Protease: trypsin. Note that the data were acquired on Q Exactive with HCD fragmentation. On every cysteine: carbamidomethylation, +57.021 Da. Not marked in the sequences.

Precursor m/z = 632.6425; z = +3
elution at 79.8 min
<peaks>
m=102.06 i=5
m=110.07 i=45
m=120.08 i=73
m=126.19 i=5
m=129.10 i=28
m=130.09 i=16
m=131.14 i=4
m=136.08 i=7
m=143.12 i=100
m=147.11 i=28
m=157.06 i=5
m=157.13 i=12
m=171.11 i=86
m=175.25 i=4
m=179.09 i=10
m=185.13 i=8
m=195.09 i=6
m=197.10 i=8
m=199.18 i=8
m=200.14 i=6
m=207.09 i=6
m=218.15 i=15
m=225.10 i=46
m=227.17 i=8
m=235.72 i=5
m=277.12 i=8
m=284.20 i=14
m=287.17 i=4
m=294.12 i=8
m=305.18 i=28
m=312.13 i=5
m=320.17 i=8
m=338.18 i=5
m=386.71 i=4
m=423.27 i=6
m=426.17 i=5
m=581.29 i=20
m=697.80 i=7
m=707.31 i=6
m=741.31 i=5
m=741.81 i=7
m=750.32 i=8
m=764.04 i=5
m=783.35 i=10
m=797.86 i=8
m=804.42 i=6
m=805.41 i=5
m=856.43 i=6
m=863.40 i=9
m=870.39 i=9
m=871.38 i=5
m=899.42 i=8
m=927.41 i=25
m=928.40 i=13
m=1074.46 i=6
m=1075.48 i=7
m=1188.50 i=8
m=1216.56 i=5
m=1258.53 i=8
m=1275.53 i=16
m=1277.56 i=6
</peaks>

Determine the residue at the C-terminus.
K, lysine.

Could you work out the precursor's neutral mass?
M = (m/z − 1.00728) × 3 = 1894.906 Da.

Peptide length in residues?
Number of residues: 18.

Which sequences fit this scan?
VALLSHSNFGSSDFESAK (0.99)

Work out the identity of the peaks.
102.06 [imm(E)], 110.07 [imm(H)], 120.08 [imm(F)], 129.10 [y1-H2O], 130.09 [y1-NH3], 143.12 [a2], 147.11 [y1], 157.13 [internal AL-CO], 171.11 [b2], 185.13 [internal AL], 197.10 [internal SH-CO], 199.18 [internal LL-CO], 200.14 [y2-H2O], 207.09 [internal SH-H2O], 218.15 [y2], 225.10 [internal SH], 227.17 [internal LL], 277.12 [internal FE], 284.20 [b3], 287.17 [y3-H2O], 294.12 [internal SHS-H2O], 305.18 [y3], 312.13 [internal SHS], 320.17 [internal LSH-H2O], 338.18 [internal LSH], 426.17 [internal SHSN], 581.29 [y5], 697.80 [y13-H2O(2+)], 741.31 [y14-H2O(2+)], 741.81 [y14-NH3(2+)], 750.32 [y14(2+)], 783.35 [y7], 797.86 [y15-H2O(2+)], 804.42 [b8-H2O], 805.41 [b8-NH3], 863.40 [y16(2+)], 870.39 [y8], 927.41 [y9], 1074.46 [y10], 1188.50 [y11], 1258.53 [y12-NH3], 1275.53 [y12]

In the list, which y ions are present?
y1, y2, y3, y5, y7, y8, y9, y10, y11, y12, y14 and y16.